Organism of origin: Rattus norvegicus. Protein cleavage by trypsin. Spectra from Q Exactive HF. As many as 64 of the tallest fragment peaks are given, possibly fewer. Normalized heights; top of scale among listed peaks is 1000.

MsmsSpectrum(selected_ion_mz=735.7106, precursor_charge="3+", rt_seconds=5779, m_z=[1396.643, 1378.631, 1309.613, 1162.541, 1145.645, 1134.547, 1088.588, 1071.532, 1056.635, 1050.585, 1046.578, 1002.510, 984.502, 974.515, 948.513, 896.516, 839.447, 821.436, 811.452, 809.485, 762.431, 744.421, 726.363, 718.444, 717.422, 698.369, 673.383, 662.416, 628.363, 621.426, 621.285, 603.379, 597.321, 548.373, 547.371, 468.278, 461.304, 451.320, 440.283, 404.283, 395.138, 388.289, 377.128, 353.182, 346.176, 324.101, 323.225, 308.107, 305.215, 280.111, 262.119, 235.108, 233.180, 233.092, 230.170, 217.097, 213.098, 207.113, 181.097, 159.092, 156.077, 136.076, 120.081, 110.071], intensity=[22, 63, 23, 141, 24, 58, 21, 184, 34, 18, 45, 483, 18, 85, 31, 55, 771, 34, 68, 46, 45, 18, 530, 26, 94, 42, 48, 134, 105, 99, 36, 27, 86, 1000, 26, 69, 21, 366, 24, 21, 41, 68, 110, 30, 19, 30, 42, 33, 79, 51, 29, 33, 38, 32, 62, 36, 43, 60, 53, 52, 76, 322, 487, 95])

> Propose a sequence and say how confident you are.
[TMTpro]-YEELYC[Carbamidomethyl]FSFNPK[TMTpro]
Posterior probability: 0.99
Could also be: n/a

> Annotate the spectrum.
120.081 [immonium F]; 136.076 [immonium Y]; 207.113 [int(FS-CO)]; 217.097 [int(FS-H2O)]; 235.108 [int(FS)]; 262.119 [int(FN)]; 280.111 [int(C[Carbamidomethyl]F-CO)]; 305.215 [cleaved tag]; 308.107 [int(C[Carbamidomethyl]F)]; 324.101 [int(YC[Carbamidomethyl])]; 377.128 [int(C[Carbamidomethyl]FS-H2O)]; 395.138 [int(C[Carbamidomethyl]FS)]; 440.283 [a1]; 451.320 [y1]; 468.278 [b1]; 548.373 [y2]; 597.321 [b2]; 662.416 [y3]; 698.369 [a3]; 726.363 [b3]; 809.485 [y4]; 811.452 [a4]; 821.436 [b4-H2O]; 839.447 [b4]; 896.516 [y5]; 974.515 [a5]; 984.502 [b5-H2O]; 1002.510 [b5]; 1134.547 [a6]; 1162.541 [b6]; 1309.613 [b7]; 1378.631 [b8-H2O]; 1396.643 [b8]

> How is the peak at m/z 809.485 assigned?
The ion y4 gives the peak at m/z 809.485; it corresponds to the last 4 residues (FNPK), charge 1+.

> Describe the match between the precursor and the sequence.
Calculated m/z: 735.7109; error: -0.4 ppm.

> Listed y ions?
y1, y2, y3, y4 and y5.